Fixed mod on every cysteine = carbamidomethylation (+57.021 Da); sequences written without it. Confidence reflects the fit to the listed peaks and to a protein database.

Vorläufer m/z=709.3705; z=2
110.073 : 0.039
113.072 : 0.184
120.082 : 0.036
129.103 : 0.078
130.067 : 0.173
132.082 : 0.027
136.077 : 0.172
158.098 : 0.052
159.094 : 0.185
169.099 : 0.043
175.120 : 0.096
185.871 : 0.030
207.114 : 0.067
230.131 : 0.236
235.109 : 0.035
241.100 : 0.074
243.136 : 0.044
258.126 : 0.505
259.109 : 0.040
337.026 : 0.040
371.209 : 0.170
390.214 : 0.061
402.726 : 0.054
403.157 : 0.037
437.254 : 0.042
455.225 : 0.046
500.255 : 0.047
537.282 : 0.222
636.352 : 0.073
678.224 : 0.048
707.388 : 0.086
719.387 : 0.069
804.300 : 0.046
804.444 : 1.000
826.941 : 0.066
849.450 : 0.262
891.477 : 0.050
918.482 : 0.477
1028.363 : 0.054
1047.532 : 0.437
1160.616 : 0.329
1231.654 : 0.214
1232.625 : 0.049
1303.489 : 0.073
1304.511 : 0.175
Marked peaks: 120.08: immonium F | 159.09: immonium W | 169.10: internal PA | 175.12: y1 | 230.13: a2 | 243.14: internal IE | 258.13: b2 | 371.21: b3 | 390.21: y3 | 402.73: y7++ | 500.26: b4 | 537.28: y4 | 636.35: y5 | 707.39: y6 | 804.44: y7 | 918.48: y8 | 1047.53: y9 | 1160.62: y10 | 1231.65: y11
Call: WAIENPAVFTNR
Assignment confidence: secure, 99%
PTMs: none
Elemental formula: C65H96N18O18
Calculated monoisotopic mass: 1416.7150 Da
Matched intensity: 68%
Backbone bonds with an ion: 10 of 11
Protein match: Protein-lysine N-methyltransferase EEF2KMT (EEF2KMT, Q96G04)
Location: 148-159
Protein's organism: Homo sapiens
Measured neutral mass: 1416.726 Da
Stretches of unproven order: T10-N11

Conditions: The biological source of the sample is Homo sapiens. Fragmentation technique: HCD.